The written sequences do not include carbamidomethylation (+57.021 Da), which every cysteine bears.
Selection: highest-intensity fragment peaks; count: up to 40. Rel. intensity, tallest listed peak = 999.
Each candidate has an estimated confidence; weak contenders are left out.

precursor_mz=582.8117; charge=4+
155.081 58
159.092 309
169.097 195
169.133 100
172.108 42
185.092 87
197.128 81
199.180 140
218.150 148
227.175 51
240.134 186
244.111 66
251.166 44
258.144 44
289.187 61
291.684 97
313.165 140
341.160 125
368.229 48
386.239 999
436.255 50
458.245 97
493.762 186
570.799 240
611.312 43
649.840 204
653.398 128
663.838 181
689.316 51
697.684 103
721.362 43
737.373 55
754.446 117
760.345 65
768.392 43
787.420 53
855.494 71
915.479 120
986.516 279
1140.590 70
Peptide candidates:
1. ILGHASHAQAPGWFTTAPVPAAK	very high
Monoisotopic mass: 2327.2175 Da | Precursor mass error: +0.1 ppm | Neutral mass: 2327.218 Da | Residues whose order the peaks leave open: G3-A8, P11-G12, P18-V19, A22-K23
Marked peaks: {"218.150": "y2", "289.187": "y3", "386.239": "y4", "291.684": "y6++", "653.398": "y7", "754.446": "y8", "855.494": "y9", "227.175": "b2", "787.420": "b8", "915.479": "b9", "458.245": "b9++", "986.516": "b10", "493.762": "b10++", "1140.590": "b12", "570.799": "b12++", "663.838": "b13++", "737.373": "b14++", "368.229": "y4-H2O", "199.180": "a2", "155.081": "internal PG", "169.097": "internal AP", "169.133": "internal PV-CO", "197.128": "internal PV", "240.134": "internal PAA", "341.160": "internal PGW", "436.255": "internal PVPAA", "159.092": "W immonium"}

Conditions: Organisms in this study: Alteromonas macleodii and Ruegeria pomeroyi DSS-3. Digestion was done with trypsin. Spectrometer: Orbitrap Fusion.